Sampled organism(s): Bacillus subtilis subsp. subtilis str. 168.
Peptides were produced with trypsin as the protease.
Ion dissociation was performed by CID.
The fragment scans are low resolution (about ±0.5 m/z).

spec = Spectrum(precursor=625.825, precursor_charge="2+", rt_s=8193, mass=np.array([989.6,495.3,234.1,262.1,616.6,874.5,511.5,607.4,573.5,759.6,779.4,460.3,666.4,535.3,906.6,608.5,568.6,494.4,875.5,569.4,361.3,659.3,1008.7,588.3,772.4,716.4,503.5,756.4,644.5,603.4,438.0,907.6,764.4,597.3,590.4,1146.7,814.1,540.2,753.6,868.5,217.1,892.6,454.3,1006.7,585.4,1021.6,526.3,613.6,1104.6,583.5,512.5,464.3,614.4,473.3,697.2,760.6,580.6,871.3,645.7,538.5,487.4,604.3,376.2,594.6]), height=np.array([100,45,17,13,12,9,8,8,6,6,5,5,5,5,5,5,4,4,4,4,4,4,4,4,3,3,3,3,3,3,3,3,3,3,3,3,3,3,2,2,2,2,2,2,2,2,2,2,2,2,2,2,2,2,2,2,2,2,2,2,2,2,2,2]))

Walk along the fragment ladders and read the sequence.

With m/z 625.825 and charge 2+, the precursor has a neutral mass of 1249.635 Da.

We read the y series from the C-terminus, starting from water plus a proton (19.018):
y(n) 464.3: +445.3 = a gap, left open
y(n) 535.3: +71.0 = A
y(n) 666.4: +131.1 = M
y(n) 779.4: +113.0 = L/I
y(n) 892.6: +113.2 = L/I
y(n) 989.6: +97.0 = P
What remains between the final y ion and the whole peptide (MH+)? 261.0 = possibly C(+57.02) + T, or F + N, or M(+15.99) + N (order not shown)

Start at 1.007 (a proton) and follow the b series from the N-terminus:
b2 262.1: +261.1 = possibly C(+57.02) + T, or F + N, or M(+15.99) + N (order not shown)
b(n) 585.4: +323.3 = possibly C(+57.02) + Y, or H + W (order not shown)
b(n) 716.4: +131.0 = M
b(n) 1104.6: +388.2 = a gap, left open
From the final b ion to the full peptide (MH+, water subtracted): 128.0 = K/Q

Between the cleavages of b 1104.6 and y 464.3, by the precursor mass: 317.2 = possibly M + W (order not shown)

Reading, N- to C-terminus: [gap 261.1]PLLMA[gap 317.2](K/Q) (unresolved stretches are given as masses). L stands for leucine or isoleucine, which have the same mass.

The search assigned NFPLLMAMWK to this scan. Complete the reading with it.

261.1: NF, 261.111 by calculation
317.2: MW, 317.120 by calculation
Its calculated mass is 1249.635 Da, and the precursor gives 1249.635.

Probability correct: 0.99
What each peak is:
989.6 y8
495.3 y8 2+
234.1 a2
262.1 b2
616.6 prec-H2O 2+
874.5 y7-H2O
779.4 y6
666.4 y5
535.3 y4
716.4 b6
892.6 y7
454.3 b4-H2O
585.4 b5
1104.6 b9
464.3 y3